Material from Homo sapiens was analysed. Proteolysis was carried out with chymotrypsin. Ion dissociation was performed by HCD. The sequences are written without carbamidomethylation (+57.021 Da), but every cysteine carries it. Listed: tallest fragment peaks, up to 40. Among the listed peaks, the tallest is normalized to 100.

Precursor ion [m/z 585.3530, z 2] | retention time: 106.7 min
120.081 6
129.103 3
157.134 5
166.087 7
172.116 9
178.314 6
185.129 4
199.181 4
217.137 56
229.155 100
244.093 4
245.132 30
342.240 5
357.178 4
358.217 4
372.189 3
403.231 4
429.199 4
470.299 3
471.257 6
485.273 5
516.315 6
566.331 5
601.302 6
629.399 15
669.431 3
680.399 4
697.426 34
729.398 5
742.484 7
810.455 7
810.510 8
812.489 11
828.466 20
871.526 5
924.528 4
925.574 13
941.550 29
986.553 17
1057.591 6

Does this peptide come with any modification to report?
Negative.

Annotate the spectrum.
{"y2 +PL": 229.16, "y3 +L": 342.24, "y7": 812.49, "y8 +L": 925.57, "b2 +ML": 245.13, "b3 +L": 358.22, "b5 +NE": 601.30, "b6 +K": 729.40, "b7 +V": 828.47, "b8 +L": 941.55, "b7-H2O": 810.46, "b8-NH3": 924.53, "a2": 217.14, "internal-NE": 244.09, "internal-LNE": 357.18, "internal-NEK": 372.19, "internal-EKVL": 470.30, "internal-NEKV": 471.26, "internal-LNEK": 485.27}

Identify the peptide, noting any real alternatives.
#1 MLLNEKVLPL, probability 99%

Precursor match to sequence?
Theoretical m/z 585.3518; mass error +2.1 ppm.

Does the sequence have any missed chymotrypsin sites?
2, located after L2 and L3.